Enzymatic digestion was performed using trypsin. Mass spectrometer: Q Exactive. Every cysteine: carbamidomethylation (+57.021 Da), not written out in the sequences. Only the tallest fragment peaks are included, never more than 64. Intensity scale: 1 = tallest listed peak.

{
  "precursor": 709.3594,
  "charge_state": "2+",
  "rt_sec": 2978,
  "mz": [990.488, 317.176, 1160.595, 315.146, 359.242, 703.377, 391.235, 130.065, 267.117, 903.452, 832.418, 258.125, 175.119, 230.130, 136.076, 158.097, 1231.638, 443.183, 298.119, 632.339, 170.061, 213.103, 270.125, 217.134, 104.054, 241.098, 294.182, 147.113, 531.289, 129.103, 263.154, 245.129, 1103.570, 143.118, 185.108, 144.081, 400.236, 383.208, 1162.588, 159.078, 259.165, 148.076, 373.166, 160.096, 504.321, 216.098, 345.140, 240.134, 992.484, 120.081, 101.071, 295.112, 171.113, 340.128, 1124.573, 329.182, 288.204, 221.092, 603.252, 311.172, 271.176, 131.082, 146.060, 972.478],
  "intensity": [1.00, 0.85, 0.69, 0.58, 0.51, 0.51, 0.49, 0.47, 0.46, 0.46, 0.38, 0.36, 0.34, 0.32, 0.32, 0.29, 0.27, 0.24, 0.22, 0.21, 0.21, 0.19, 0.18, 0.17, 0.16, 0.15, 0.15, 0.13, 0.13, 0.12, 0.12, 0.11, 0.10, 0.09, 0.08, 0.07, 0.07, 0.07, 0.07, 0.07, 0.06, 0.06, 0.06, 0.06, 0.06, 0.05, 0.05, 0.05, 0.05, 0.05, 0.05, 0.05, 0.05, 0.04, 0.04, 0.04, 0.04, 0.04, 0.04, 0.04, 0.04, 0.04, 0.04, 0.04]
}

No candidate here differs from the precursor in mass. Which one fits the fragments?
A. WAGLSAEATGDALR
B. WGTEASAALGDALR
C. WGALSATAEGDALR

A, WAGLSAEATGDALR. For the b and y ions, the match counts are 14 for A, 5 for B and 10 for C.

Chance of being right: 0.99
Peak labels: 175.119 (y1 +R), 288.204 (y2 +L), 359.242 (y3 +A), 531.289 (y5 +GD), 632.339 (y6 +T), 703.377 (y7 +A), 832.418 (y8 +E), 903.452 (y9 +A), 990.488 (y10 +S), 1103.570 (y11 +L), 1160.595 (y12 +G), 1231.638 (y13 +A), 258.125 (b2 +WA), 315.146 (b3 +G), 271.176 (y2-NH3), 972.478 (y10-H2O), 230.130 (a2), 131.082 (internal SA-CO), 143.118 (internal GL-CO), 159.078 (internal SA), 171.113 (internal GL), 329.182 (internal AGLS), 345.140 (internal ATGD)